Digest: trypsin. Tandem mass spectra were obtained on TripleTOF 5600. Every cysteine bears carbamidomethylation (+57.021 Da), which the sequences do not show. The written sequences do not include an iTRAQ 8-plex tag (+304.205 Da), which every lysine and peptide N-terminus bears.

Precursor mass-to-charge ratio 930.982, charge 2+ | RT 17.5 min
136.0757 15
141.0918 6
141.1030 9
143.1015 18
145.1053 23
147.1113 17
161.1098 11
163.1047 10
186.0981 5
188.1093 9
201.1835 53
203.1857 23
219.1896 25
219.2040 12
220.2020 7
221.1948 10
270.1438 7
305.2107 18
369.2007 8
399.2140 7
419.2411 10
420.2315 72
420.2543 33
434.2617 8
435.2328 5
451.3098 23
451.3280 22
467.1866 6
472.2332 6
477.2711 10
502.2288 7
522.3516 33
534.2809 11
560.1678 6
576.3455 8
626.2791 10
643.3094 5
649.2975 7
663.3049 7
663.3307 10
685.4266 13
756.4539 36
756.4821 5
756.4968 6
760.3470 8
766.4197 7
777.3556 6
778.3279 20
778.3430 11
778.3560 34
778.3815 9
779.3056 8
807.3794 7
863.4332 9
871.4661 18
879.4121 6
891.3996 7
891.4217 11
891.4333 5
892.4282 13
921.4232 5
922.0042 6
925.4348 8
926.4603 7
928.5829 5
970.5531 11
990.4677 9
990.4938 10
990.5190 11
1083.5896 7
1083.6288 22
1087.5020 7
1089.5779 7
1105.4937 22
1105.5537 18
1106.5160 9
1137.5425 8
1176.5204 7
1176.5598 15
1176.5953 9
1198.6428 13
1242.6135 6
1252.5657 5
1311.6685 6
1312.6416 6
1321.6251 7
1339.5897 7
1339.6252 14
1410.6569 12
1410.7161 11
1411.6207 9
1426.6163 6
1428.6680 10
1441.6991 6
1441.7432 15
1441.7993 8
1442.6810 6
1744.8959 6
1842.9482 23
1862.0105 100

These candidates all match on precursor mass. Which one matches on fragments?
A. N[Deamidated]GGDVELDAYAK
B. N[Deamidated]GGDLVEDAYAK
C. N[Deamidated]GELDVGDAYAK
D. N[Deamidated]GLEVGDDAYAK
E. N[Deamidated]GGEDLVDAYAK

Chosen: E (N[Deamidated]GGEDLVDAYAK).

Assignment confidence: 99%
Fragment matches: 136.0757 -> Imm-Y, 305.2107 -> whole tag, 420.2315 -> b1, 451.3098 -> y1, 477.2711 -> y6-17^2, 522.3516 -> y2, 534.2809 -> b3, 663.3307 -> b4, 685.4266 -> y3, 756.4539 -> y4, 760.3470 -> b5-18, 778.3560 -> b5, 863.4332 -> a6, 871.4661 -> y5, 891.4333 -> b6, 922.0042 -> precursor-18^2, 970.5531 -> y6, 990.4938 -> b7, 1083.6288 -> y7, 1087.5020 -> b8-18, 1176.5598 -> b9, 1198.6428 -> y8, 1321.6251 -> b10-18, 1339.6252 -> b10, 1410.6569 -> b11, 1441.7432 -> y11